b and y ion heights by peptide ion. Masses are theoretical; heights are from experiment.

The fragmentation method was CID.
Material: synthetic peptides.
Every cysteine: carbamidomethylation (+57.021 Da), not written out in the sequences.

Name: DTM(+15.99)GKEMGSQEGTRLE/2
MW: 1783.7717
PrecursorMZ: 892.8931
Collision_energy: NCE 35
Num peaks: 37
261.145 1 y2
364.117 2 b3
417.246 9 y3
421.139 2 b4
460.228 2 y8^2
477.189 2 b9^2
518.293 7 y4
541.218 2 b10^2
549.234 4 b5
554.259 1 y10^2
575.315 27 y5
634.250 3 b12^2
678.276 9 b6
682.827 6 y12^2
704.357 14 y6
711.338 14 y13^2
762.825 11 b14^2
784.856 14 y14^2
809.317 17 b7
819.367 36 b15^2
832.416 11 y7
835.380 100 y15^2
866.338 11 b8
919.448 14 y8
953.370 2 b9
976.469 32 y9
1081.429 2 b10
1107.510 33 y10
1210.471 5 b11
1236.552 43 y11
1267.493 2 b12
1364.647 2 y12
1368.541 2 b13
1421.669 8 y13
1524.642 1 b14
1568.704 1 y14
1637.726 1 b15

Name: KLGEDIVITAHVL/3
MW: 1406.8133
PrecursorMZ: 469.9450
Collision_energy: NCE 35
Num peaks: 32
132.102 1 y1
150.108 1 b3^2
220.137 1 y4^2
231.170 3 y2
242.186 2 b2
270.661 11 y5^2
272.142 1 b5^2
299.208 1 b3
327.203 64 y6^2
328.684 5 b6^2
368.229 21 y3
376.737 20 y7^2
378.219 43 b7^2
428.250 3 b4
433.279 4 y8^2
434.761 34 b8^2
439.266 44 y4
485.284 20 b9^2
490.792 1 y9^2
520.803 2 b10^2
540.314 94 y5
543.277 8 b5
555.314 1 y10^2
589.332 15 b11^2
638.867 46 b12^2
653.398 100 y6
656.361 80 b6
752.466 6 y7
755.430 74 b7
868.514 7 b8
1040.599 1 b10
1166.642 1 y11

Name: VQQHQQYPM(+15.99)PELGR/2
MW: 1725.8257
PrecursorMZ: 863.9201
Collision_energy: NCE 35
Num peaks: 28
345.224 28 y3
356.193 7 b3
474.267 10 y4
493.252 26 b4
505.246 11 b8^2
571.320 31 y5
578.764 2 b9^2
621.310 24 b5
627.290 7 b10^2
686.327 26 y11^2
691.812 4 b11^2
718.355 23 y6
749.369 30 b6
750.357 26 y12^2
776.864 3 b13^2
814.386 7 y13^2
815.408 100 y7
912.432 55 b7
978.471 42 y8
1009.485 3 b8
1106.530 32 y9
1156.520 15 b9
1234.589 47 y10
1253.573 4 b10
1371.647 4 y11
1382.616 2 b11
1495.700 10 b12
1552.721 2 b13

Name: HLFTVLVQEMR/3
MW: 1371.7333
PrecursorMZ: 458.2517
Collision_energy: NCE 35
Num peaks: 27
175.119 8 y1
218.105 1 y3^2
250.137 2 b4^2
251.150 1 b2
282.134 13 y4^2
299.671 4 b5^2
306.159 9 y2
331.668 38 y5^2
356.213 46 b6^2
388.210 23 y6^2
398.219 2 b3
405.747 100 b7^2
435.202 30 y3
437.744 3 y7^2
469.777 5 b8^2
488.268 2 y8^2
499.266 4 b4
534.298 15 b9^2
563.261 78 y4
598.335 37 b5
618.344 1 y10^2
662.329 28 y5
711.419 49 b6
775.413 5 y6
810.487 9 b7
938.546 1 b8
1067.588 1 b9

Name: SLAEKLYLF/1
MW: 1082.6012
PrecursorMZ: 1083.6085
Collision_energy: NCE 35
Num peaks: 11
401.203 1 b4
442.234 2 y3
529.298 2 b5
555.318 1 y4
642.382 11 b6
683.413 2 y5
805.445 22 b7
812.455 1 y6
883.492 6 y7
918.529 100 b8
996.576 1 y8

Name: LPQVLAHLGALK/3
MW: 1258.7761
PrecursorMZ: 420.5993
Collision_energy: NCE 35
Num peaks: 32
147.113 2 y1
166.121 1 y3^2
211.144 7 b2
251.173 1 y5^2
260.197 1 y2
319.703 6 y6^2
331.234 1 y3
339.203 1 b3
355.221 7 y7^2
380.229 11 b7^2
388.255 11 y4
411.763 11 y8^2
436.771 3 b8^2
438.271 3 b4
461.298 9 y9^2
465.282 1 b9^2
500.801 5 b10^2
501.340 17 y5
525.327 21 y10^2
551.355 1 b5
557.343 4 b11^2
573.853 100 y11^2
622.392 4 b6
638.398 2 y6
709.436 3 y7
759.451 2 b7
822.520 3 y8
872.535 1 b8
921.588 2 y9
929.557 1 b9
1000.594 2 b10
1049.647 1 y10

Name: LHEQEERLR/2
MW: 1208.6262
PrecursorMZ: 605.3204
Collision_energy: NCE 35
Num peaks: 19
175.119 12 y1
251.150 100 b2
288.203 24 y2
319.151 1 b5^2
380.193 47 b3
415.728 42 y6^2
444.304 69 y3
461.723 8 b7^2
480.249 36 y7^2
508.251 19 b4
518.265 7 b8^2
548.778 72 y8^2
637.294 36 b5
702.389 9 y5
766.337 50 b6
830.448 39 y6
922.438 25 b7
959.490 27 y7
1035.522 53 b8

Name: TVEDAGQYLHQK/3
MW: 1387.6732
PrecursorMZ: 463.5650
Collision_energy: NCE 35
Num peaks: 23
138.089 1 y2^2
147.113 1 y1
201.123 8 b2
263.161 1 y4^2
275.171 1 y2
330.166 1 b3
344.692 1 y5^2
408.722 1 y6^2
412.230 1 y3
437.233 1 y7^2
445.193 3 b4
472.751 2 y8^2
516.230 1 b5
525.314 1 y4
530.265 5 y9^2
594.786 100 y10^2
621.791 1 b11^2
688.378 1 y5
701.310 1 b7
816.436 1 y6
864.373 1 b8
873.458 1 y7
944.495 1 y8

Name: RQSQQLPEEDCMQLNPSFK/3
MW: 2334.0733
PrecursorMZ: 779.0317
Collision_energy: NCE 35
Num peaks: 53
250.632 1 b4^2
285.167 1 b2
294.181 3 y2
314.662 2 b5^2
353.200 1 y6^2
371.204 3 b6^2
372.199 1 b3
381.213 3 y3
417.229 1 y7^2
419.730 2 b7^2
478.266 64 y4
482.750 2 y8^2
484.251 1 b8^2
500.258 3 b4
548.773 4 b9^2
562.765 4 y9^2
592.309 45 y5
606.286 3 b10^2
620.278 2 y10^2
628.316 12 b5
684.800 2 y11^2
686.302 12 b11^2
705.393 27 y6
741.400 48 b6
749.321 1 y12^2
751.822 11 b12^2
797.847 43 y13^2
815.851 30 b13^2
833.452 16 y7
838.453 1 b7
854.389 8 y14^2
872.393 62 b14^2
918.419 2 y15^2
929.415 100 b15^2
964.492 10 y8
967.496 5 b8
977.941 6 b16^2
982.448 2 y16^2
1021.457 8 b17^2
1025.964 1 y17^2
1094.991 16 b18^2
1096.538 14 b9
1124.523 3 y9
1211.565 3 b10
1239.550 3 y10
1368.592 2 y11
1371.596 1 b11
1497.635 1 y12
1502.636 2 b12
1594.688 5 y13
1630.695 1 b13
1707.772 1 y14
1857.822 1 b15